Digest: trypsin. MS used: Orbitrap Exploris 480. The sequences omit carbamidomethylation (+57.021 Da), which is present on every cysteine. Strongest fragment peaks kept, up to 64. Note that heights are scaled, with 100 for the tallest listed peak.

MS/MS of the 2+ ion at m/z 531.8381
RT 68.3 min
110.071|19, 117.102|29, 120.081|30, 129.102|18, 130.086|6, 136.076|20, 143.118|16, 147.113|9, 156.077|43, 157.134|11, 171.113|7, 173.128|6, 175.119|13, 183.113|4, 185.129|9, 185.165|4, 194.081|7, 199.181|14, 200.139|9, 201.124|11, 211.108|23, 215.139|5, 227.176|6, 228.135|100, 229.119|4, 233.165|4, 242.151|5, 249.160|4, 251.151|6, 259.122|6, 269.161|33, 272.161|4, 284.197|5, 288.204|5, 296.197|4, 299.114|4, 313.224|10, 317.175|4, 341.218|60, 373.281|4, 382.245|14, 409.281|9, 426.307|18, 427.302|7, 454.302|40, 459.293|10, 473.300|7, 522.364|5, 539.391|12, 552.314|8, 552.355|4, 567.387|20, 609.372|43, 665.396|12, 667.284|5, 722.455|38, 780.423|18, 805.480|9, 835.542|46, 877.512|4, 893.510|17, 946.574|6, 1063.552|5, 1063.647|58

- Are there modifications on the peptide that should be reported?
  Modifications to report: none.

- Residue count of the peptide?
  10 residues in total.

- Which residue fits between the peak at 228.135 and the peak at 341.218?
  Observed difference: 113.083. Matching residue: leucine or isoleucine (L/I). Residue mass: 113.084.

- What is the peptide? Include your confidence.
  1) VQLIGGIILH	99%

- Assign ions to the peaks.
  228.135 is b2, 341.218 is b3, 835.542 is y8, 609.372 is y6, 156.077 is y1, 454.302 is b4, 722.455 is y7, 269.161 is y2, 211.108 is b2-NH3, 110.071 is immonium H, 426.307 is a4, 143.118 is int IG-CO, 382.245 is y3, 199.181 is int LI-CO, 313.224 is a3, 200.139 is a2, 171.113 is int IG, 227.176 is int LI, 946.574 is y9-NH3, 251.151 is y2-H2O, 242.151 is int QL, 284.197 is int LIG, 552.355 is y5

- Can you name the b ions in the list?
  b2, b3 and b4.

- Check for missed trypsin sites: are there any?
  Missed cleavages: none.